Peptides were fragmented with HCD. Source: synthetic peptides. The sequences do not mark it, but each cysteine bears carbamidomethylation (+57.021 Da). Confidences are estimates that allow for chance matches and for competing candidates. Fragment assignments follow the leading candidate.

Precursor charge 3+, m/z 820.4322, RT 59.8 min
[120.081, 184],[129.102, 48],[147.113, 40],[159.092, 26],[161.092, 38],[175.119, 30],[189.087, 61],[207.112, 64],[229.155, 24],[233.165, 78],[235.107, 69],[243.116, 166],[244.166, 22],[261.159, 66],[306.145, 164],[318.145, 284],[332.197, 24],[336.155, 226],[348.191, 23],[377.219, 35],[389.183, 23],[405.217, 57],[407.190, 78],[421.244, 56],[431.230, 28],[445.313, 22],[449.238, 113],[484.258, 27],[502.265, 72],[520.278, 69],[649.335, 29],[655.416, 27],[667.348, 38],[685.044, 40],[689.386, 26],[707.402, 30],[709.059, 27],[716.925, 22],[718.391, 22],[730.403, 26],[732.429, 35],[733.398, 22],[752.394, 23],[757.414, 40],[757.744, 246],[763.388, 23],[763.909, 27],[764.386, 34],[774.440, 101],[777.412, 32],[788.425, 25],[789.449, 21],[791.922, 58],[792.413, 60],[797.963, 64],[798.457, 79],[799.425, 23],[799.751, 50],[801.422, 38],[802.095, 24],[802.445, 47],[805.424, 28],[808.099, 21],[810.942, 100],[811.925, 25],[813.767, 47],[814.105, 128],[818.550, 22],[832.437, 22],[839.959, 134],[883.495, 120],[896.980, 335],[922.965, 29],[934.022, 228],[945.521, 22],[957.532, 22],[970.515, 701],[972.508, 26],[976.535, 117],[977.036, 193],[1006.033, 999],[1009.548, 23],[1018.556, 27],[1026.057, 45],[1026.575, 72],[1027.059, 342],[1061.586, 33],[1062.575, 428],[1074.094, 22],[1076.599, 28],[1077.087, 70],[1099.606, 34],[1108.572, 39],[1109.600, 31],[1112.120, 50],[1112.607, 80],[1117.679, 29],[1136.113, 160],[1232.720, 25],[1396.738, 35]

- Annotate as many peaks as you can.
  147.11: y1, 445.31: y4, 818.55: y7, 1232.72: y11, 716.93: y13 2+, 774.44: y14 2+, 839.96: y15 2+, 896.98: y16 2+, 970.52: y17 2+, 1006.03: y18 2+, 1062.58: y19 2+, 1136.11: y20 2+, 757.74: y20 3+, 189.09: b2, 336.16: b3, 449.24: b4, 520.28: b5, 667.35: b6, 129.10: y1-H2O, 229.16: y2-NH3, 318.15: b3-H2O, 431.23: b4-H2O, 502.27: b5-H2O, 649.34: b6-H2O, 763.39: b7-H2O, 161.09: a2, 421.24: a4, 207.11: int SF-CO, 233.17: int FL-CO, 235.11: int SF, 261.16: int FL, 332.20: int FLA, 348.19: int SFL, 120.08: immonium F

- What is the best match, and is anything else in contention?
  TSFLAFNMDTVDDLAFLLKAVK (0.99)